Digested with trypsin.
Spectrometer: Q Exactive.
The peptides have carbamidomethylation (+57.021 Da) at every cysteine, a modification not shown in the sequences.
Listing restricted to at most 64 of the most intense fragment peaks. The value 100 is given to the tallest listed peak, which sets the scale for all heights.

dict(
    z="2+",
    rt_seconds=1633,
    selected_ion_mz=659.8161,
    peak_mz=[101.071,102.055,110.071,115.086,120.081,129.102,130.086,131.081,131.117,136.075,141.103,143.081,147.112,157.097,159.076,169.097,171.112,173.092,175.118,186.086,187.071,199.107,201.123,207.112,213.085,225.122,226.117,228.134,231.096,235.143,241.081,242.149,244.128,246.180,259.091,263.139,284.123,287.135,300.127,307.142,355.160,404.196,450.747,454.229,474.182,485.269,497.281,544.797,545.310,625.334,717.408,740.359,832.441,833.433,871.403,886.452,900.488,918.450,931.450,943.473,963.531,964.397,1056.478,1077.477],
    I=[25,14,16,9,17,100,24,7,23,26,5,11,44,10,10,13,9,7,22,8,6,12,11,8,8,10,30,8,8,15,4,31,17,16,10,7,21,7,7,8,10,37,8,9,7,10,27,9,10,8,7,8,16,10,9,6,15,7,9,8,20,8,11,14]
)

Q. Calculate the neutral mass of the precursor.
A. 1317.618 Da, calculated as (m/z − 1.00728) × 2.

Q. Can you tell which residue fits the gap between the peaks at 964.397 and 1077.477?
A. Measured gap 113.080 versus residue mass 113.084: a match to leucine or isoleucine (L/I).

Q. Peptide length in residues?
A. Residue count: 11.

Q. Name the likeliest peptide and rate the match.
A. IQIEQTSDPCK
Posterior probability: 0.99

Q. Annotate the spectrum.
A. 147.112 -> y1, 307.142 -> y2, 404.196 -> y3, 964.397 -> y8, 1077.477 -> y9, 242.149 -> b2, 129.102 -> y1-H2O, 130.086 -> y1-NH3, 225.122 -> b2-NH3, 101.071 -> immonium Q, 102.055 -> immonium E

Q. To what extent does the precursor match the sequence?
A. m/z (calc) = 659.8190; error = -4.4 ppm.